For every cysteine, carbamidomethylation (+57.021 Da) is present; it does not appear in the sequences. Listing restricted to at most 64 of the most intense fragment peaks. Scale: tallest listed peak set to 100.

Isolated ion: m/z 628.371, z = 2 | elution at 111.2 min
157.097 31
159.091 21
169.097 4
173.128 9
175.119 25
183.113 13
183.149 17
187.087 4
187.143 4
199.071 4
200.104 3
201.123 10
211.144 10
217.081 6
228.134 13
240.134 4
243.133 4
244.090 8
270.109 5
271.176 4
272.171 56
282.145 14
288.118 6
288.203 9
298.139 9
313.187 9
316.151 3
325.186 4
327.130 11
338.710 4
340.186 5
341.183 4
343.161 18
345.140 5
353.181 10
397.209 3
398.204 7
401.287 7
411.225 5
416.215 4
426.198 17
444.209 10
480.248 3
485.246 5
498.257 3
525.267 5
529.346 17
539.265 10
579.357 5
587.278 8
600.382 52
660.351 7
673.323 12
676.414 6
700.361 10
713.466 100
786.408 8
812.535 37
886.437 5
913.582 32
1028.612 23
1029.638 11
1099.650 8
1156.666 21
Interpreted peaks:
y1: 175.119
y2: 288.203
y3: 401.287
y4: 529.346
y5: 600.382
y6: 713.466
y7: 812.535
y8: 913.582
y9: 1028.612
y10: 1099.650
y11: 1156.666
b2: 157.097
b3: 228.134
b4: 343.161
b5: 444.209
y2-NH3: 271.176
b5-H2O: 426.198
b6-H2O: 525.267
a5: 416.215
internal TV-CO: 173.128
internal TV-H2O: 183.113
internal DT-H2O: 199.071
internal AQ: 200.104
internal TV: 201.123
internal DT: 217.081
internal GAD: 244.090
internal ADT-H2O: 270.109
internal ADT: 288.118
internal DTV-H2O: 298.139
internal LAQ: 313.187
internal DTV: 316.151
internal GADT: 345.140
Ranking:
  VGADTVLAQIIR [99%]
Mods: none
Formula: C55H98N16O17
Calculated monoisotopic mass: 1254.7296 Da
Share of listed intensity explained: 65%
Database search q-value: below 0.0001
Taxon: Ruegeria pomeroyi
Residues whose order the peaks leave open: none

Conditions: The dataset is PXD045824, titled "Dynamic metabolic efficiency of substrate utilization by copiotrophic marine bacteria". Species in the dataset: Alteromonas macleodii and Ruegeria pomeroyi DSS-3. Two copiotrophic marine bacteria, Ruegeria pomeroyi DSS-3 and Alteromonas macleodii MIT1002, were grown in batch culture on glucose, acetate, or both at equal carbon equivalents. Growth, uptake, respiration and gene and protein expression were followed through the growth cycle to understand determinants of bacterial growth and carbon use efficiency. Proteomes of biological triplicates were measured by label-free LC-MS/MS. Sample details: strain: DSS-3; material: cells; medium: acetate. Proteolytic enzyme: trypsin. The instrument used was Orbitrap Fusion.